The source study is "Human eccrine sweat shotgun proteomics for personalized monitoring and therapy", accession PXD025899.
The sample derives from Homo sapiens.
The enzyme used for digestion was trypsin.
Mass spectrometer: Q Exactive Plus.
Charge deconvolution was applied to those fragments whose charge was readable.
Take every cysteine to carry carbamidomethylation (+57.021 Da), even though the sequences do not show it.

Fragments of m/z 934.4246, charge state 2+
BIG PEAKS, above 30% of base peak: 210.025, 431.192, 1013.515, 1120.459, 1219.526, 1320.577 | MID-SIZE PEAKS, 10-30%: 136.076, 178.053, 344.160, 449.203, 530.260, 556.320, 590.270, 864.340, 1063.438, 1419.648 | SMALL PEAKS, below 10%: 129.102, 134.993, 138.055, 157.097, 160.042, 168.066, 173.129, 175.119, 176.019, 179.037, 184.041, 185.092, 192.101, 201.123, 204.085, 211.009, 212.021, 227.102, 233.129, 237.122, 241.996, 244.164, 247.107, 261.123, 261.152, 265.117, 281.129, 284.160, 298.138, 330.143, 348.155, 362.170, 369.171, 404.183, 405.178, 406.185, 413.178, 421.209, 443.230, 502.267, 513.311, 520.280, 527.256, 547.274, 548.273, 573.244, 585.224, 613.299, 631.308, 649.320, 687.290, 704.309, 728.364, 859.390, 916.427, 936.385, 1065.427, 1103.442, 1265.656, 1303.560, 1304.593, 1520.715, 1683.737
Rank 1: SPYTVTVGQACNPSACR
ID confidence: 99%
Runners-up: none in contention
Modified residues: only the fixed ones; Monoisotopic mass: 1866.8353 Da; Error: -0.3 ppm; Backbone bonds with an ion: 12 of 16; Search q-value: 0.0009; Source protein: Filamin-A (FLNA, P21333); Protein positions: 468-484; Species: Homo sapiens; Neutral mass: 1866.835 Da; Stretches of unproven order: S1-P2, Q9-A10, P13-S14, A15-C16
What each peak is: 1120.459 [y10]; 1320.577 [y12]; 1219.526 [y11]; 431.192 [b4-H2O]; 1419.648 [y13]; 590.270 [y5]; 136.076 [imm(Y)]; 344.160 [internal PYT-H2O]; 449.203 [b4]; 530.260 [b5-H2O]; 864.340 [y7]; 1063.438 [y9]; 1520.715 [y14]; 175.119 [y1]; 631.308 [b6-H2O]; 185.092 [b2]; 261.123 [internal PY]; 330.143 [b3-H2O]; 157.097 [a2]; 362.170 [internal PYT]; 233.129 [internal PY-CO]; 1103.442 [y10-NH3]; 573.244 [y5-NH3]; 348.155 [b3]; 247.107 [internal YT-H2O]; 520.280 [a5]; 704.309 [y6]; 548.273 [b5]; 687.290 [y6-NH3]; 173.129 [internal TV-CO]; 265.117 [internal YT]; 237.122 [internal YT-CO]; 406.185 [y3]; 201.123 [internal TV]; 649.320 [b6]; 421.209 [a4]; 916.427 [b9-NH3]; 1683.737 [y15]; 1303.560 [y12-NH3]